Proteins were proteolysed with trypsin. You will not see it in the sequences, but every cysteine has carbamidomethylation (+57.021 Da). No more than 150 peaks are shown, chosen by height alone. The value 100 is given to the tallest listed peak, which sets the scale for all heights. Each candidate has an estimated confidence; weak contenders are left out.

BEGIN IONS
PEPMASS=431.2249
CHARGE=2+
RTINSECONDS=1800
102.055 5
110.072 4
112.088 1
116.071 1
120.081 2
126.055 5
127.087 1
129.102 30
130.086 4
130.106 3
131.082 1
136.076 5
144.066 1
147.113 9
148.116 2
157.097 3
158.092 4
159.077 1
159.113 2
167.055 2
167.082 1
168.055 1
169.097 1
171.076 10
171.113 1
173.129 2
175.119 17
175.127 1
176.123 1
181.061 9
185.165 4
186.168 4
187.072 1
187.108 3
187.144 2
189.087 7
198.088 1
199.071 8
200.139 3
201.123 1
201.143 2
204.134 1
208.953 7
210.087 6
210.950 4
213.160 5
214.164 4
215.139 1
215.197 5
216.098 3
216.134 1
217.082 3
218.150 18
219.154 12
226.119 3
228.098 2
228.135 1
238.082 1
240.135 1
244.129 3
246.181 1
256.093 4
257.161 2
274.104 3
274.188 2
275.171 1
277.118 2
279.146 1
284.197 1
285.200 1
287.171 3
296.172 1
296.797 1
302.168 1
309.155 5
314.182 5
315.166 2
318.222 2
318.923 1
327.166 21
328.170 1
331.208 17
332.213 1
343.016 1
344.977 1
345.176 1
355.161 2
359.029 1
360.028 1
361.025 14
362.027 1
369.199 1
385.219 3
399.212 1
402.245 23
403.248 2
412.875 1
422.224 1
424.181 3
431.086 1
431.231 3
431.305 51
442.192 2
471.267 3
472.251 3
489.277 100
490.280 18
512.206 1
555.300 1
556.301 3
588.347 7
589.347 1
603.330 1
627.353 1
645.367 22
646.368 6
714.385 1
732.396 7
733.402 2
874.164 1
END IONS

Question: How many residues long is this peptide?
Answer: The peptide is 9 residues long.

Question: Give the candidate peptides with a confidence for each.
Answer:
1. ESGVSAGVR, probability 0.99

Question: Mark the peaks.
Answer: 175.12 [y1], 274.19 [y2], 331.21 [y3], 402.25 [y4], 489.28 [y5], 588.35 [y6], 645.37 [y7], 732.40 [y8], 217.08 [b2], 274.10 [b3], 158.09 [y1-NH3], 257.16 [y2-NH3], 314.18 [y3-NH3], 385.22 [y4-NH3], 471.27 [y5-H2O], 472.25 [y5-NH3], 627.35 [y7-H2O], 714.39 [y8-H2O], 199.07 [b2-H2O], 256.09 [b3-H2O], 355.16 [b4-H2O], 442.19 [b5-H2O], 102.06 [a1], 189.09 [a2], 422.22 [parent-H2O++], 129.10 [internal GV-CO], 131.08 [internal SA-CO], 157.10 [internal GV], 159.08 [internal SA], 159.11 [internal VS-CO], 169.10 [internal VS-H2O], 187.11 [internal VS], 198.09 [internal SAG-H2O], 216.10 [internal SAG], 226.12 [internal SGV-H2O], 228.14 [internal AGV], 244.13 [internal SGV], 315.17 [internal GVSA], 112.09 [immonium R-NH3], 130.11 [internal GV-CO M+1], 176.12 [y1 M+1], 332.21 [y3 M+1], 403.25 [y4 M+1], 490.28 [y5 M+1], 589.35 [y6 M+1], 646.37 [y7 M+1], 733.40 [y8 M+1]

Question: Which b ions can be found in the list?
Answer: b2 and b3.